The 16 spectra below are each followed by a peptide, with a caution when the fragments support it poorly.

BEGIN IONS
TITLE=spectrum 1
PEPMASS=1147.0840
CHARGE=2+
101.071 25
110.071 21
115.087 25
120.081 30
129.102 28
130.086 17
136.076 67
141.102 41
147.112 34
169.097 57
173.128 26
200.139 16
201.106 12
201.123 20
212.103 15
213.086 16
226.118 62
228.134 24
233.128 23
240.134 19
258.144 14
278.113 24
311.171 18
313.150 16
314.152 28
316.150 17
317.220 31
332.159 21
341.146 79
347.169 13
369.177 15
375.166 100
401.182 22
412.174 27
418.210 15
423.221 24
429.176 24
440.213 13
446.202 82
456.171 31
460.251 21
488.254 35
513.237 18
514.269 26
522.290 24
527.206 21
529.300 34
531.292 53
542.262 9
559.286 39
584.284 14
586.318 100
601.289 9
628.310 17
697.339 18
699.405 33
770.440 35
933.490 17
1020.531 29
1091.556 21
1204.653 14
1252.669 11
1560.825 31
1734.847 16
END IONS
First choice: APYNISSPTSALASYALGPDGLK [very strong]
Precursor mass error: -4.5 ppm
Protein match: histidinol-phosphate transaminase (NCU06360, Q7S9U6)
Species: Neurospora crassa
Assigned peaks: 147.112 (y1); 317.220 (y3); 529.300 (y5); 586.318 (y6); 699.405 (y7); 770.440 (y8); 933.490 (y9); 1020.531 (y10); 1204.653 (y12); 1560.825 (y16); 169.097 (b2); 332.159 (b3); 446.202 (b4); 559.286 (b5); 129.102 (y1-H2O); 130.086 (y1-NH3); 314.152 (b3-H2O); 429.176 (b4-NH3); 542.262 (b5-NH3); 628.310 (b6-H2O); 141.102 (a2); 418.210 (a4); 531.292 (a5); 173.128 (IS-CO internal); 200.139 (NI-CO internal); 201.123 (IS internal); 213.086 (PD internal); 228.134 (NI internal); 278.113 (YN internal); 375.166 (PYN internal); 136.076 (immonium Y)

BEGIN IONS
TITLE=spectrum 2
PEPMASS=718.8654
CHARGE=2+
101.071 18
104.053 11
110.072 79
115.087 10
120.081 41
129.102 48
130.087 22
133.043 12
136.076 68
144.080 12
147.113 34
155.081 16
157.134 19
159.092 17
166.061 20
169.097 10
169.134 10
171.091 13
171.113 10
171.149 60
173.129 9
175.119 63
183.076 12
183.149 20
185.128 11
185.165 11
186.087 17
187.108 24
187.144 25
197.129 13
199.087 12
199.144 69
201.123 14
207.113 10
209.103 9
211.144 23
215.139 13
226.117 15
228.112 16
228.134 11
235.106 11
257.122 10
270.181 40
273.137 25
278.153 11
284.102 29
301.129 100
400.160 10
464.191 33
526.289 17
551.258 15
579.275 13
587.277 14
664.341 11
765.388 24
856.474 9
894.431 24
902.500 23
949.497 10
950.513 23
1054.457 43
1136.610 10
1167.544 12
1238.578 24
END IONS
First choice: VVALC(+57.02)ETINFDR [very strong]
Precursor mass error: +2.3 ppm
Protein match: Translation initiation factor eIF2B subunit delta (NCU01468, Q7RXW3)
Species: Neurospora crassa
Assigned peaks: 175.119 (y1); 551.258 (y4); 664.341 (y5); 765.388 (y6); 894.431 (y7); 1054.457 (y8); 1167.544 (y9); 1238.578 (y10); 199.144 (b2); 270.181 (b3); 171.149 (a2); 120.081 (immonium F); 133.043 (immonium C(cam))

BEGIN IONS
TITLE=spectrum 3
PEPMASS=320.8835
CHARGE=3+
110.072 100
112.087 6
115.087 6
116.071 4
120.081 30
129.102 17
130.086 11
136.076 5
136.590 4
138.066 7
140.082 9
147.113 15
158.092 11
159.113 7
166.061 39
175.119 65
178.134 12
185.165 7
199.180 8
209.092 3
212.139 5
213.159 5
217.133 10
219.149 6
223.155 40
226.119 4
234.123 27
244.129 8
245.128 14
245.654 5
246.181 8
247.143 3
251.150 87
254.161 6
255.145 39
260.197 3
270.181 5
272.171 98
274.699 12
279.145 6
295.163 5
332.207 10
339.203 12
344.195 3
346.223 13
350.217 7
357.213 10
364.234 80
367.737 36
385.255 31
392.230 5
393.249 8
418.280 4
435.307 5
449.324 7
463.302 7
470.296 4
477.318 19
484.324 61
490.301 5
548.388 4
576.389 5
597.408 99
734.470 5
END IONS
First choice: LIHLVLPR [very strong]
Precursor mass error: +0.7 ppm
Protein match: Large ribosomal subunit protein uL5m (mrpl7, Q1K6P0)
Species: Neurospora crassa
Assigned peaks: 175.119 (y1); 272.171 (y2); 136.590 (y2²⁺); 385.255 (y3); 484.324 (y4); 597.408 (y5); 734.470 (y6); 367.737 (y6²⁺); 364.234 (b3); 477.318 (b4); 576.389 (b5); 158.092 (y1-NH3); 254.161 (y2-H2O); 255.145 (y2-NH3); 346.223 (b3-H2O); 199.180 (a2); 449.324 (a4); 548.388 (a5); 185.165 (LV-CO internal); 213.159 (LV internal); 223.155 (IH-CO internal); 251.150 (IH internal); 350.217 (HLV internal); 463.302 (IHLV internal); 110.072 (immonium H); 112.087 (immonium R-NH3)

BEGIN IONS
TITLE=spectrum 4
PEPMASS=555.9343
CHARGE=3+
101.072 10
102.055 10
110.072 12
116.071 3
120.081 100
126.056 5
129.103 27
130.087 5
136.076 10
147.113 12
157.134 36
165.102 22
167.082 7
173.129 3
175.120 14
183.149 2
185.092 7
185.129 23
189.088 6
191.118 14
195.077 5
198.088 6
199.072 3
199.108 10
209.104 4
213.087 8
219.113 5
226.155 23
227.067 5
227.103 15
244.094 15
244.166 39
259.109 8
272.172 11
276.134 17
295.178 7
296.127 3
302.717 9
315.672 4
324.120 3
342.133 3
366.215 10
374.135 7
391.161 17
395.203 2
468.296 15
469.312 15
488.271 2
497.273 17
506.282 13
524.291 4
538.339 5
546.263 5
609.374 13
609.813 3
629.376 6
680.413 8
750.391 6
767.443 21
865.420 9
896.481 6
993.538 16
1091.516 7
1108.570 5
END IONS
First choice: LAFQDPESAAS(+79.97)PKPK [very strong]
Precursor mass error: -0.0 ppm
Protein match: Rho-GTPase-activating protein 8 (NCU09537, Q7S2C4)
Species: Neurospora crassa
Assigned peaks: 147.113 (y1); 244.166 (y2); 469.312 (y4); 865.420 (y8); 1091.516 (y10); 546.263 (y10²⁺); 185.129 (b2); 129.103 (y1-H2O); 130.087 (y1-NH3); 226.155 (y2-H2O); 538.339 (y5-H3PO4); 609.374 (y6-H3PO4); 680.413 (y7-H3PO4); 767.443 (y8-H3PO4); 896.481 (y9-H3PO4); 993.538 (y10-H3PO4); 497.273 (y10-H3PO4²⁺); 1108.570 (y11-H3PO4); 157.134 (a2); 185.092 (DP-CO internal); 191.118 (AF-CO internal); 199.108 (PE-CO internal); 213.087 (DP internal); 219.113 (AF internal); 227.103 (PE internal); 244.094 (QD internal); 276.134 (FQ internal); 324.120 (DPE-H2O internal); 342.133 (DPE internal); 391.161 (FQD internal); 101.072 (immonium Q); 102.055 (immonium E); 120.081 (immonium F)

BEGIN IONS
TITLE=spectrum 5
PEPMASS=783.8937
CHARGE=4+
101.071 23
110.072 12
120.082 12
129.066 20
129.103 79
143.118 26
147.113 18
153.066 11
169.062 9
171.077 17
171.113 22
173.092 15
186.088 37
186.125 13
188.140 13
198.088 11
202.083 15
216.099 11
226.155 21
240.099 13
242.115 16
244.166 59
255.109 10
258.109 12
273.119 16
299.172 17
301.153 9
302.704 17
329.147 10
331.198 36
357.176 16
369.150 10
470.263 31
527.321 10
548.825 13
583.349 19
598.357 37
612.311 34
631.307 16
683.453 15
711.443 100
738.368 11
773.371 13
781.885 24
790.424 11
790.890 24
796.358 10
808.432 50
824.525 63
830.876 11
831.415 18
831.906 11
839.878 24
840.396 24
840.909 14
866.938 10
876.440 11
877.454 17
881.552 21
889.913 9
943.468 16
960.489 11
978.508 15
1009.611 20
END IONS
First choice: KLGLDAILGQSSTAVSNTDGKTS(+79.97)PVGSHSPK [strong]
Precursor mass error: -1.4 ppm
Protein match: Mannose-1-phosphate guanyltransferase (NCU03548, Q1K4M0)
Species: Neurospora crassa
Assigned peaks: 147.113 (y1); 244.166 (y2); 331.198 (y3); 612.311 (y6); 808.432 (y8); 631.307 (y12²⁺); 796.358 (y15²⁺); 839.878 (y16²⁺); 527.321 (b5); 598.357 (b6); 711.443 (b7); 824.525 (b8); 881.552 (b9); 1009.611 (b10); 548.825 (b11²⁺); 129.103 (y1-H2O); 226.155 (y2-H2O); 790.424 (y8-H2O); 877.454 (y9-H3PO4); 978.508 (y10-H3PO4); 790.890 (y16-H3PO4²⁺); 830.876 (y16-H2O²⁺); 143.118 (LG-CO internal); 171.113 (LG internal); 173.092 (TA internal); 186.088 (GQ internal); 186.125 (GK internal); 198.088 (QS-H2O internal); 202.083 (SN internal); 216.099 (QS internal); 255.109 (GQS-H2O internal); 273.119 (GQS internal); 299.172 (LGQ internal); 301.153 (VSN internal); 357.176 (GLDA internal); 369.150 (GSHS internal); 101.071 (immonium Q); 110.072 (immonium H)

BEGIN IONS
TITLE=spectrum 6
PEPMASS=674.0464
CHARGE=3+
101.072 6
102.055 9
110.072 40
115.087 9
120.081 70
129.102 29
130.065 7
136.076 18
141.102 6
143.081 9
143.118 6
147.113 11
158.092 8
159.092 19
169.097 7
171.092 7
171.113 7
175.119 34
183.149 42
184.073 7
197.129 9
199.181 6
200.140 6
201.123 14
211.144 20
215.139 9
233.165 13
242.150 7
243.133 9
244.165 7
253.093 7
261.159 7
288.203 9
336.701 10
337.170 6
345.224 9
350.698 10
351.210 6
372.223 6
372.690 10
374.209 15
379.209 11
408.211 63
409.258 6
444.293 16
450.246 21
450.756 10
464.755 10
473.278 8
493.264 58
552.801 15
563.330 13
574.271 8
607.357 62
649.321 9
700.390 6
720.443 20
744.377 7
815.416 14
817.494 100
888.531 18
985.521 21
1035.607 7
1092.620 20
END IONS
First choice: AAVHALHDLGFAPIYVVAR [very strong]
Precursor mass error: +5.9 ppm
Protein match: Pentafunctional AROM polypeptide (aro-1, Q8X071)
Species: Neurospora crassa
Assigned peaks: 175.119 (y1); 345.224 (y3); 444.293 (y4); 607.357 (y5); 720.443 (y6); 817.494 (y7); 888.531 (y8); 1035.607 (y9); 1092.620 (y10); 143.081 (b2); 242.150 (b3); 379.209 (b4); 450.246 (b5); 563.330 (b6); 700.390 (b7); 350.698 (b7²⁺); 815.416 (b8); 408.211 (b8²⁺); 464.755 (b9²⁺); 985.521 (b10); 493.264 (b10²⁺); 158.092 (y1-NH3); 115.087 (a2); 141.102 (AP-CO internal); 143.118 (AV-CO internal); 169.097 (AP internal); 171.113 (AV internal); 183.149 (PI-CO internal); 211.144 (PI internal); 253.093 (HD internal); 374.209 (PIY internal); 473.278 (PIYV internal); 110.072 (immonium H); 120.081 (immonium F); 136.076 (immonium Y)

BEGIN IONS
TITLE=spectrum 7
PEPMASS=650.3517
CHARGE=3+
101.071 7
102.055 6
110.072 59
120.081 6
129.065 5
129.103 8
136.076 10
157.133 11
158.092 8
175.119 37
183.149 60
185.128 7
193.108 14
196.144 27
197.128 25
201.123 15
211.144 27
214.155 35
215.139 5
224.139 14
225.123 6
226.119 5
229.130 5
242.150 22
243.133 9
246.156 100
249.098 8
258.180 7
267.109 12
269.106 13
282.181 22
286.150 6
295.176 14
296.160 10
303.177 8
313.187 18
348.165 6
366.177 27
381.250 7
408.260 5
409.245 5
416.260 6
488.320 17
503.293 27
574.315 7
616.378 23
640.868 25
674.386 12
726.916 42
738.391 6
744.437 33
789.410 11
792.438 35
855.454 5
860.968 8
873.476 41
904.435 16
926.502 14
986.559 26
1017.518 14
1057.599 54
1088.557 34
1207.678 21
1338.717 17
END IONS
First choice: VEHMGSLLRPQNLLDAR [strong]
Precursor mass error: +1.0 ppm
Protein match: 5-methyltetrahydropteroyltriglutamate-homocysteine methyltransferase (NCU08434, Q1K8P1)
Species: Neurospora crassa
Assigned peaks: 175.119 (y1); 246.156 (y2); 926.502 (y8); 726.916 (y13²⁺); 792.438 (y14²⁺); 860.968 (y15²⁺); 574.315 (y15³⁺); 366.177 (b3); 738.391 (b13²⁺); 158.092 (y1-NH3); 229.130 (y2-NH3); 348.165 (b3-H2O); 201.123 (a2); 101.071 (immonium Q); 102.055 (immonium E); 110.072 (immonium H)

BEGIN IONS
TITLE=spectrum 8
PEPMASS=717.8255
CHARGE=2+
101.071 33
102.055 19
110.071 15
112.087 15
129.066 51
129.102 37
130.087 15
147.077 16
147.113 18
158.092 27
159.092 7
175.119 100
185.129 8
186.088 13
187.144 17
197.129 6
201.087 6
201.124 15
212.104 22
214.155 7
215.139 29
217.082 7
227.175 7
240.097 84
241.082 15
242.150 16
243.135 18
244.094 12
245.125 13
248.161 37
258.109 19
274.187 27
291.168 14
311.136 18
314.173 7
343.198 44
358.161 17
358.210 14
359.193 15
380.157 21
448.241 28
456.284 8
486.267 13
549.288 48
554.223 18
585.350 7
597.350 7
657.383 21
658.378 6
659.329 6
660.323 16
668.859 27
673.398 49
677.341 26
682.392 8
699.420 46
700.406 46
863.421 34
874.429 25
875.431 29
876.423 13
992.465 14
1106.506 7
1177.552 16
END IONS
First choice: EQANEWQTAETK [very strong]
Precursor mass error: -4.1 ppm
Protein match: NTF2 and RRM domain-containing protein (NCU07574, Q7S118)
Species: Neurospora crassa
Assigned peaks: 147.113 (y1); 248.161 (y2); 448.241 (y4); 549.288 (y5); 677.341 (y6); 863.421 (y7); 992.465 (y8); 1106.506 (y9); 1177.552 (y10); 258.109 (b2); 129.102 (y1-H2O); 130.087 (y1-NH3); 359.193 (y3-H2O); 659.329 (y6-H2O); 660.323 (y6-NH3); 240.097 (b2-H2O); 241.082 (b2-NH3); 311.136 (b3-H2O); 554.223 (b5-H2O); 102.055 (a1); 101.071 (immonium Q); 159.092 (immonium W)

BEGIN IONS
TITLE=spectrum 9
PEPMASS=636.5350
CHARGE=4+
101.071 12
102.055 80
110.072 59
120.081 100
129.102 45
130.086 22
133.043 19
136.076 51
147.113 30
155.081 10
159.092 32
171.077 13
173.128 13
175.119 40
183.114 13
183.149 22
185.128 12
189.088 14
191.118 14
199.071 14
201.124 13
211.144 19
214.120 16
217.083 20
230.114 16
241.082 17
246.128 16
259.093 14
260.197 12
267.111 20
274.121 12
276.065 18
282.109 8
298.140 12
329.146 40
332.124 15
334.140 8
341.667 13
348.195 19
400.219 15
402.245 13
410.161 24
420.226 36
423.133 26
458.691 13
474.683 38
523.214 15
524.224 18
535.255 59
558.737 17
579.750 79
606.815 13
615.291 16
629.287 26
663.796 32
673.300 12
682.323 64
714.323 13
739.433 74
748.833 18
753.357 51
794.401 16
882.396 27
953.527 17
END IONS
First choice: LPHEHHYDEVSTSEEAFDC(+57.02)IK [very strong]
Precursor mass error: +1.5 ppm
Protein match: Methylthioribose-1-phosphate isomerase (mri-1, Q7S4G7)
Species: Neurospora crassa
Assigned peaks: 147.113 (y1); 260.197 (y2); 420.226 (y3); 535.255 (y4); 682.323 (y5); 341.667 (y5²⁺); 753.357 (y6); 882.396 (y7); 211.144 (b2); 579.750 (b9²⁺); 629.287 (b10²⁺); 129.102 (y1-H2O); 130.086 (y1-NH3); 748.833 (y13-H2O²⁺); 663.796 (b11-H2O²⁺); 714.323 (b12-H2O²⁺); 183.149 (a2); 171.077 (ST-H2O internal); 189.088 (ST internal); 199.071 (SE-H2O internal); 217.083 (SE internal); 241.082 (EE-H2O internal); 246.128 (C(+57.02)I-CO internal); 259.093 (EE internal); 267.111 (HE internal); 274.121 (C(+57.02)I internal); 276.065 (DC(+57.02) internal); 334.140 (AFD internal); 423.133 (FDC(+57.02) internal); 102.055 (immonium E); 110.072 (immonium H); 120.081 (immonium F); 133.043 (immonium C(cam)); 136.076 (immonium Y)

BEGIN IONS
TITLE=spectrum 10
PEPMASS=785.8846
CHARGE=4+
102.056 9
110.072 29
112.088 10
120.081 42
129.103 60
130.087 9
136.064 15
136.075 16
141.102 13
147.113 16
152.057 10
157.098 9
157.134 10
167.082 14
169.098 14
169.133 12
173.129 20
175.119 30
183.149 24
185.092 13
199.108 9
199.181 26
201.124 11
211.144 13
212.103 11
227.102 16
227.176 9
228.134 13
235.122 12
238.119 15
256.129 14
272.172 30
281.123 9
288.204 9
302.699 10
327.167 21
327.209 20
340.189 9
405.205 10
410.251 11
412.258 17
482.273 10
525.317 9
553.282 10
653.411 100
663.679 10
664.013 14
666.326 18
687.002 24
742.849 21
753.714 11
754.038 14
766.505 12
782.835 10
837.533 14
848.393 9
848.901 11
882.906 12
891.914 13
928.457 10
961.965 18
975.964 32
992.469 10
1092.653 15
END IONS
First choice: NS(+79.97)MRPATESREGSVPNSPAPSAALPVGRPK [weak]; NSMRPATES(+79.97)REGSVPNSPAPSAALPVGRPK [very weak]; NSMRPAT(+79.97)ESREGSVPNSPAPSAALPVGRPK [very weak]; NSMRPATESREGS(+79.97)VPNSPAPSAALPVGRPK [very weak]
The peaks do not settle the modification site.
Protein match: Translation initiation factor 4B (NCU00457, Q7RXY7)
Species: Neurospora crassa
Assigned peaks for the leading candidate: 147.113 (y1); 653.411 (y6); 327.209 (y6²⁺); 837.533 (y8); 1092.653 (y11); 129.103 (y1-H2O); 130.087 (y1-NH3); 742.849 (b14-H3PO4²⁺); 782.835 (b14-H2O²⁺); 848.393 (b16-H3PO4²⁺); 891.914 (b17-H3PO4²⁺); 975.964 (b19-H3PO4²⁺); 238.119 (SPA-H2O internal); 256.129 (SPA internal); 327.167 (APSA internal); 410.251 (PVGR internal); 102.056 (immonium E); 112.088 (immonium R-NH3); 848.901 (b16-H3PO4²⁺ 13C)

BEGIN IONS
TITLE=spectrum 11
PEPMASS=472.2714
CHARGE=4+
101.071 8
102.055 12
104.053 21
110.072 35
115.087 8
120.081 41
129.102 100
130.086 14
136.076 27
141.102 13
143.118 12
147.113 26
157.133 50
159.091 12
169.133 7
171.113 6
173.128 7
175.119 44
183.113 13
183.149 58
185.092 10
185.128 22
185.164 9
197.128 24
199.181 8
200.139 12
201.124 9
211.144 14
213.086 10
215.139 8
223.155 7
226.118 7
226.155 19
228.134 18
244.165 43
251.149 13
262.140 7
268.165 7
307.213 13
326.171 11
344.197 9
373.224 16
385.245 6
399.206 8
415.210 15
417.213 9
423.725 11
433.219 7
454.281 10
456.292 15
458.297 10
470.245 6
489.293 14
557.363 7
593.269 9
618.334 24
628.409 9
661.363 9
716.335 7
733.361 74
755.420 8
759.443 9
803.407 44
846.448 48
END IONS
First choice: EFRPPKPDPAGILHIAK [weak]
Assigned peaks: 147.113 (y1); 433.219 (b3); 755.420 (b6); 129.102 (y1-H2O); 130.086 (y1-NH3); 200.139 (y2-H2O); 201.124 (y2-NH3); 415.210 (b3-H2O); 102.055 (a1); 110.072 (immonium H); 120.081 (immonium F)

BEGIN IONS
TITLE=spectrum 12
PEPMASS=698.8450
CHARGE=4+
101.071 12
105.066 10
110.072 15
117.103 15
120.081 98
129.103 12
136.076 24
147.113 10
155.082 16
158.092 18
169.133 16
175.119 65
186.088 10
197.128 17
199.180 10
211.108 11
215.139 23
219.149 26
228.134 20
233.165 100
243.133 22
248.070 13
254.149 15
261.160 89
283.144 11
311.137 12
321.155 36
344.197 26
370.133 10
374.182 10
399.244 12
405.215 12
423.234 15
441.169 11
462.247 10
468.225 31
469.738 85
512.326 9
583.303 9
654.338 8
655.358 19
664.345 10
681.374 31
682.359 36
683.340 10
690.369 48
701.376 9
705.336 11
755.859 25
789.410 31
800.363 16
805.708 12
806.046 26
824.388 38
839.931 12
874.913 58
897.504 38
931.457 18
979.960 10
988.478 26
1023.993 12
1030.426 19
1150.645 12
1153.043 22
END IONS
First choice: IFVQGSNANITHTINEDERTEFTR [very strong]
Precursor mass error: -0.6 ppm
Protein match: Fimbrin (fim, Q7RVP7)
Species: Neurospora crassa
Assigned peaks: 175.119 (y1); 423.234 (y3); 405.215 (y6²⁺); 469.738 (y7²⁺); 705.336 (y11²⁺); 755.859 (y12²⁺); 824.388 (y13²⁺); 874.913 (y14²⁺); 988.478 (y16²⁺); 1023.993 (y17²⁺); 1153.043 (y20²⁺); 261.160 (b2); 931.457 (b9); 158.092 (y1-NH3); 979.960 (y16-NH3²⁺); 233.165 (a2); 186.088 (QG internal); 197.128 (IT-H2O internal); 215.139 (IT internal); 228.134 (VQ internal); 101.071 (immonium Q); 110.072 (immonium H); 120.081 (immonium F)

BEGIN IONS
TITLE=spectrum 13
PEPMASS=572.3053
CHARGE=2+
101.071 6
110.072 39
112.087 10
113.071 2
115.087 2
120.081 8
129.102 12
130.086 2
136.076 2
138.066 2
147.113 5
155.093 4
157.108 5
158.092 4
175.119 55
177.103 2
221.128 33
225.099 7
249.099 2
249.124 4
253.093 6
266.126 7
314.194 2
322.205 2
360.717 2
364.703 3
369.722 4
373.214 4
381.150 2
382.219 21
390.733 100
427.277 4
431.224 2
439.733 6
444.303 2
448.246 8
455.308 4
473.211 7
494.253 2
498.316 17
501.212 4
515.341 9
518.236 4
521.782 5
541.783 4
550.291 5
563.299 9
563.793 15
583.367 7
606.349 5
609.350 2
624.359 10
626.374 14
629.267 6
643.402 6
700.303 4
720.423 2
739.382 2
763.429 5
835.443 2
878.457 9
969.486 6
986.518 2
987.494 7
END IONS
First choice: TFDHQALRR [very strong]
Precursor mass error: +1.4 ppm
Protein match: Cytochrome c1, heme protein, mitochondrial (cyt-1, P07142)
Species: Neurospora crassa
Assigned peaks: 175.119 (y1); 444.303 (y3); 515.341 (y4); 643.402 (y5); 322.205 (y5²⁺); 390.733 (y6²⁺); 448.246 (y7²⁺); 521.782 (y8²⁺); 249.124 (b2); 501.212 (b4); 629.267 (b5); 700.303 (b6); 969.486 (b8); 157.108 (y1-H2O); 158.092 (y1-NH3); 314.194 (y2-NH3); 427.277 (y3-NH3); 498.316 (y4-NH3); 626.374 (y5-NH3); 763.429 (y6-NH3); 382.219 (y6-NH3²⁺); 878.457 (y7-NH3); 439.733 (y7-NH3²⁺); 221.128 (a2); 473.211 (a4); 563.299 (parent-H2O²⁺); 563.793 (parent-NH3²⁺); 225.099 (DH-CO internal); 253.093 (DH internal); 266.126 (HQ internal); 381.150 (DHQ internal); 101.071 (immonium Q); 110.072 (immonium H); 112.087 (immonium R-NH3); 120.081 (immonium F)

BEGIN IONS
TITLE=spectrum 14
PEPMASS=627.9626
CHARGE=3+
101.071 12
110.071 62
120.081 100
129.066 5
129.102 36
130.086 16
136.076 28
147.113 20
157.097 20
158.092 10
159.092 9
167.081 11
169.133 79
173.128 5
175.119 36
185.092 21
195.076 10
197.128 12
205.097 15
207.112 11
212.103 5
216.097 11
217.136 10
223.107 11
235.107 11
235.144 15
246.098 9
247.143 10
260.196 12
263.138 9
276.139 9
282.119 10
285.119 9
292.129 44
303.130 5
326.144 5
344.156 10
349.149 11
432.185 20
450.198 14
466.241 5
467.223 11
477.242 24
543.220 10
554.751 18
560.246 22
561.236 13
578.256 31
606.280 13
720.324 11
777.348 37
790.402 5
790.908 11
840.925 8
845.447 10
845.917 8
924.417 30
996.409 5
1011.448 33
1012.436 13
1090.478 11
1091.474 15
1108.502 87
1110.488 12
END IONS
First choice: FSNTQPVPSFGNENSTR [very strong]
Precursor mass error: +0.4 ppm
Protein match: Zuotin (NCU03009, Q1K934)
Species: Neurospora crassa
Assigned peaks: 175.119 (y1); 477.242 (y4); 606.280 (y5); 720.324 (y6); 777.348 (y7); 924.417 (y8); 1011.448 (y9); 1108.502 (y10); 554.751 (y10²⁺); 235.107 (b2); 349.149 (b3); 450.198 (b4); 578.256 (b5); 158.092 (y1-NH3); 1091.474 (y10-NH3); 432.185 (b4-H2O); 560.246 (b5-H2O); 207.112 (a2); 157.097 (PS-CO internal); 167.081 (PS-H2O internal); 169.133 (PV-CO internal); 185.092 (PS internal); 197.128 (PV internal); 205.097 (FG internal); 216.097 (NT internal); 285.119 (SNT-H2O internal); 292.129 (SFG internal); 303.130 (SNT internal); 326.144 (NTQ-H2O internal); 344.156 (NTQ internal); 101.071 (immonium Q); 120.081 (immonium F)

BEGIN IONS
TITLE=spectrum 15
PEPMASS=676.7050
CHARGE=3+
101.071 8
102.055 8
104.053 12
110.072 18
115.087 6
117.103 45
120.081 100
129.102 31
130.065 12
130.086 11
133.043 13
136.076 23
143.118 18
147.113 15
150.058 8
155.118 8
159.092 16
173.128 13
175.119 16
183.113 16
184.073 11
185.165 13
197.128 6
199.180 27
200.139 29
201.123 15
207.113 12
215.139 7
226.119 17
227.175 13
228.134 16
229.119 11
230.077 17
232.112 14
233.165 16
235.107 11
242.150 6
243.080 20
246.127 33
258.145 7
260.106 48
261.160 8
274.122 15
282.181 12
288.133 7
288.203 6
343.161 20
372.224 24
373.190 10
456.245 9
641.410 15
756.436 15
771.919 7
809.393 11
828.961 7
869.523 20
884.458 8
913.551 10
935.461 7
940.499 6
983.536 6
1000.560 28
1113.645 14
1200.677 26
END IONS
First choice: VC(+57.02)LLDNLSLMIDRLPQK [very strong]
Precursor mass error: +1.2 ppm
Protein match: Protein kinase domain-containing protein (stk-28, Q7RVT8)
Species: Neurospora crassa
Assigned peaks: 147.113 (y1); 372.224 (y3); 641.410 (y5); 756.436 (y6); 869.523 (y7); 1000.560 (y8); 1113.645 (y9); 1200.677 (y10); 771.919 (y13²⁺); 260.106 (b2); 373.190 (b3); 129.102 (y1-H2O); 130.086 (y1-NH3); 258.145 (y2-NH3); 983.536 (y8-NH3); 232.112 (a2); 343.161 (LDN internal); 456.245 (LLDN internal); 101.071 (immonium Q); 104.053 (immonium M); 133.043 (immonium C(cam))

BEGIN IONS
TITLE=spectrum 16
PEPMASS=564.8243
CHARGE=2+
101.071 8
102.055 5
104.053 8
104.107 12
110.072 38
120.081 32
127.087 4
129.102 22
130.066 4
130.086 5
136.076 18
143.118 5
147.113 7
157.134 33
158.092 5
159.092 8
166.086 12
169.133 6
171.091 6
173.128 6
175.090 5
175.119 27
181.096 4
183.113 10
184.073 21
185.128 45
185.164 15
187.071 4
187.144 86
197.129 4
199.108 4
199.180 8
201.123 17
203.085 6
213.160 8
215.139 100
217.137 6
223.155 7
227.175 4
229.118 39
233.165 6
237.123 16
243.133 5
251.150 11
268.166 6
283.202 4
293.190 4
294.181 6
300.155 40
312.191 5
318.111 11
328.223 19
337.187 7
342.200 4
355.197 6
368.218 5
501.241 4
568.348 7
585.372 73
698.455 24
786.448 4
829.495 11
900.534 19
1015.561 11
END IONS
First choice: LDAMLPTLVR [very strong]
Precursor mass error: -2.8 ppm
Protein match: Rhodanese domain-containing protein (NCU06966, Q7SAI3)
Species: Neurospora crassa
Assigned peaks: 175.119 (y1); 585.372 (y5); 293.190 (y5²⁺); 698.455 (y6); 829.495 (y7); 900.534 (y8); 1015.561 (y9); 229.118 (b2); 300.155 (b3); 158.092 (y1-NH3); 568.348 (y5-NH3); 201.123 (a2); 294.181 (LPT-H2O internal); 312.191 (LPT internal); 318.111 (DAM internal); 104.053 (immonium M)

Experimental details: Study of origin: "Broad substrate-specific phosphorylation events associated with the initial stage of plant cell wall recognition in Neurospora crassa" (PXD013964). The specimen is from Neurospora crassa. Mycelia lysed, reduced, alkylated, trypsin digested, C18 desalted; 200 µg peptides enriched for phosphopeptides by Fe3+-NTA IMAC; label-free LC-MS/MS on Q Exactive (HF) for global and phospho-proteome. Proteins were subjected to digestion with trypsin.